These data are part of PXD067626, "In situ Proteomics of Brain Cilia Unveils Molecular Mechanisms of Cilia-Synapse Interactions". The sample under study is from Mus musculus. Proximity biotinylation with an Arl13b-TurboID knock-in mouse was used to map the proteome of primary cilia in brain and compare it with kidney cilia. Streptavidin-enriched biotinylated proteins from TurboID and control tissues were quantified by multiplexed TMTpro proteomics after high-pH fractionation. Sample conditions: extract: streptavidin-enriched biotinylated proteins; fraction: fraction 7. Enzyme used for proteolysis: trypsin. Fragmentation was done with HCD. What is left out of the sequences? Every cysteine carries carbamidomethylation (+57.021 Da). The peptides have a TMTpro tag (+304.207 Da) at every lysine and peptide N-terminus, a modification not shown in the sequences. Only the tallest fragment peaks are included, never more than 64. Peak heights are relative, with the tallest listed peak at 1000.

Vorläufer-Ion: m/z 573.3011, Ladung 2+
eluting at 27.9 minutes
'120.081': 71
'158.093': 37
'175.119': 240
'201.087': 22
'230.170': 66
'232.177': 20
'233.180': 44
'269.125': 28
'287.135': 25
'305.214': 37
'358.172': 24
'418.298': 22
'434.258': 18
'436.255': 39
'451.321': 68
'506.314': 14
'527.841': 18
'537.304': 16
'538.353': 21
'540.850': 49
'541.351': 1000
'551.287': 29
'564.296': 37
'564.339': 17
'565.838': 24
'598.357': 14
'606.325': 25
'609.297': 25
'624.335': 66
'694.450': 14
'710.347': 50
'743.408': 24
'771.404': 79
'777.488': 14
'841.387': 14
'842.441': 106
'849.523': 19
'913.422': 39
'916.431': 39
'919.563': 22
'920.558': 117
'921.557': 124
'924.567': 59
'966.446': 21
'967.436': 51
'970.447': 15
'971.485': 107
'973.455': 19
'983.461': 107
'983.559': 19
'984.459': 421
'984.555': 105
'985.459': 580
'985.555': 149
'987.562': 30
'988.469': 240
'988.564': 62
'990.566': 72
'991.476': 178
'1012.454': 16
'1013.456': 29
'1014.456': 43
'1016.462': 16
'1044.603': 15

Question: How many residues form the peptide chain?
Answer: The peptide has 7 residues.

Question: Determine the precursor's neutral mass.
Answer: By the relation M = (m/z − 1.00728) × 2, M is 1144.588 Da.

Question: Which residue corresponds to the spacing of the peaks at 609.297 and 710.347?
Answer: That is a gap of 101.050, so it matches threonine (T) (residue mass 101.048).

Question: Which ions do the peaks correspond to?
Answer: 175.119 is y1, 971.485 is b6, 842.441 is b5, 771.404 is b4, 120.081 is imm F, 624.335 is b3, 710.347 is y6, 436.255 is b1, 564.296 is p-H2O++, 158.093 is y1-NH3, 305.214 is tag ion, 287.135 is y2-NH3, 606.325 is b3-H2O, 609.297 is y5, 743.408 is a4, 358.172 is y3-NH3, 537.304 is b2

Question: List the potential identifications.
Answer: MTSFAER (confidence 99%)

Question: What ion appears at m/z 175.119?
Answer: At m/z 175.119: y1, corresponding to the last residue (R), charge 1+.

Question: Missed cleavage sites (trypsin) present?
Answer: No missed sites.